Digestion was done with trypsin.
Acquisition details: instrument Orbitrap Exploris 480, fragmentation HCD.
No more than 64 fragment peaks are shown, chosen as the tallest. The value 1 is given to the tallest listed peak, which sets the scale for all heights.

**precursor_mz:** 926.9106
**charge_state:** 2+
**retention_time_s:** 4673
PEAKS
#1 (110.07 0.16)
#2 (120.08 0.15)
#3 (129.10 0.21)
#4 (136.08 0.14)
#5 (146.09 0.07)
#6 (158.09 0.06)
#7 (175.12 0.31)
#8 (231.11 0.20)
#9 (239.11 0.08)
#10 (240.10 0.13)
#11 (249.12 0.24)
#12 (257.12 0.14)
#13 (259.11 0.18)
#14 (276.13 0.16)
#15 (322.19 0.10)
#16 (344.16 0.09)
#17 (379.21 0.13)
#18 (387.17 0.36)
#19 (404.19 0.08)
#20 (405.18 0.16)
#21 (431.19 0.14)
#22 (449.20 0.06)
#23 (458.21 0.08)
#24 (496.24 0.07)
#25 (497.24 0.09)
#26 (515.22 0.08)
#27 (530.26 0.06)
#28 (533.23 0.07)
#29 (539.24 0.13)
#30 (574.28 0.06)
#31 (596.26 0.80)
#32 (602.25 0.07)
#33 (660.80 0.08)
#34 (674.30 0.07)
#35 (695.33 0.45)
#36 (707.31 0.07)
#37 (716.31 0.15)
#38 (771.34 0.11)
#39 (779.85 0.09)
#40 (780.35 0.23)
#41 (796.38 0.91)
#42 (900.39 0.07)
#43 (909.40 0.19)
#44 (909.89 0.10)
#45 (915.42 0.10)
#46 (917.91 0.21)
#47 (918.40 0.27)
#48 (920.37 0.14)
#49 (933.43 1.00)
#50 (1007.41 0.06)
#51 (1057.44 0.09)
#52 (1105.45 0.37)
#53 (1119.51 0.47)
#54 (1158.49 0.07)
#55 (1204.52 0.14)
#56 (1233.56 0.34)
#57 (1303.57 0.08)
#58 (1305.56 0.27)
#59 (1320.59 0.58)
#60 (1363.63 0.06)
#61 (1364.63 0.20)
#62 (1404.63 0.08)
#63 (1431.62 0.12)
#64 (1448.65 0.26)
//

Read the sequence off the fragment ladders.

Precursor: m/z 926.9106; charge: 2+; neutral mass: 1851.807 Da.

y series read C-terminus first; origin at water plus a proton (19.018):
y1 175.12: +156.10 = R
y2 322.19: +147.07 = F
y3 379.21: +57.02 = G
y4 539.24: +160.03 = C(+57.02)
y5 596.26: +57.02 = G
y6 695.33: +99.07 = V
y7 796.38: +101.05 = T
y8 933.43: +137.05 = H
y9 1119.51: +186.08 = W
y10 1233.56: +114.05 = N
y11 1320.59: +87.03 = S
y12 1448.65: +128.06 = Q
Subtract the last y ion from the whole peptide (MH+): 404.16 = residues not identified by this step

b-ion series, N-terminus onward, starting at 1.007 (a proton):
b? 405.18: +404.17 = residues not identified by this step
b? 533.23: +128.05 = Q
b? 1057.44: +524.21 = residues not identified by this step
b? 1158.49: +101.05 = T

So far the sequence reads [404.17 Da]QSNWHTVGC(cam)GFR, with masses in place of the unread parts.

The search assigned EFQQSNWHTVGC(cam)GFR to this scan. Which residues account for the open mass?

404.17 Da is EFQ, whose residues add up to 404.170.
Peptide mass: 1851.811 Da (calculated).

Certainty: almost certain, 99%
What each peak is: H immonium (110.07); F immonium (120.08); y1-NH3 (158.09); y1 (175.12); internal HT (239.11); a2 (249.12); internal QQ (257.12); b2-H2O (259.11); internal FQ (276.13); y2 (322.19); internal QQS (344.16); y3 (379.21); b3-H2O (387.17); internal FQQ (404.19); b3 (405.18); b4-H2O (515.22); b4 (533.23); y4 (539.24); y5 (596.26); b5-H2O (602.25); y11++ (660.80); y6 (695.33); y12-NH3++ (716.31); y13-H2O++ (779.85); y13-NH3++ (780.35); y7 (796.38); y8-H2O (915.42); parent-H2O++ (917.91); parent-NH3++ (918.40); y8 (933.43); b8 (1057.44); y9 (1119.51); b9 (1158.49); y10 (1233.56); y11-NH3 (1303.57); y11 (1320.59); y12-NH3 (1431.62); y12 (1448.65)